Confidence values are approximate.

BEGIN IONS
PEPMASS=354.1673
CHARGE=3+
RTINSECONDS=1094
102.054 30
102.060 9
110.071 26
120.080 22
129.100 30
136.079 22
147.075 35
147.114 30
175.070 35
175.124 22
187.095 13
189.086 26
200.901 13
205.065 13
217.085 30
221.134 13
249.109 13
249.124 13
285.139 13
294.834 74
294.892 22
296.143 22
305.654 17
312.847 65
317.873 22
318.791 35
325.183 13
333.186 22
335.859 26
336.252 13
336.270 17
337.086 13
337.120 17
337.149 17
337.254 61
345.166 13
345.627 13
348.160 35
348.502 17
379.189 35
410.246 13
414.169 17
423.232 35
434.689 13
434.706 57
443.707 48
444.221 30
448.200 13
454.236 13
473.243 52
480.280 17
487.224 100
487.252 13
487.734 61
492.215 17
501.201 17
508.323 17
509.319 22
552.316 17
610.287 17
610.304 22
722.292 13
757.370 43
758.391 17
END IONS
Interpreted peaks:
  147.114 y1 +K
  473.243 y3 +YY
  610.304 y4 +H
  305.654 y4++
  757.370 y5 +F
  379.189 y5++
  443.707 y6++ +E
  296.143 y6+++
  487.224 y7++ +S
  175.070 b2 +SS
  434.706 y6-H2O++
  147.075 a2
  348.160 precursor-H2O+++
  448.200 int. FHY
  110.071 H immonium
  120.080 F immonium
Hits: {"SSEFHYYK": "99%"}
Modified residues: none
Theoretical neutral mass: 1059.4662 Da
Mass error: +13.1 ppm
Share of listed intensity explained: 36%
Bonds covered: 6 of 7
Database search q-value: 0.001
Measured neutral mass: 1059.480 Da
Order not shown by the fragments: none

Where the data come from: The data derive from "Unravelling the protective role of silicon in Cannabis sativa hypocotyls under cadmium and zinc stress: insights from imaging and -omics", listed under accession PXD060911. The material is from Cannabis sativa. Sample details: material: hypocotyl; treatment: cadmium + silicon. Protease: trypsin. Spectra were acquired by CID fragmentation; the instrument was TripleTOF 6600.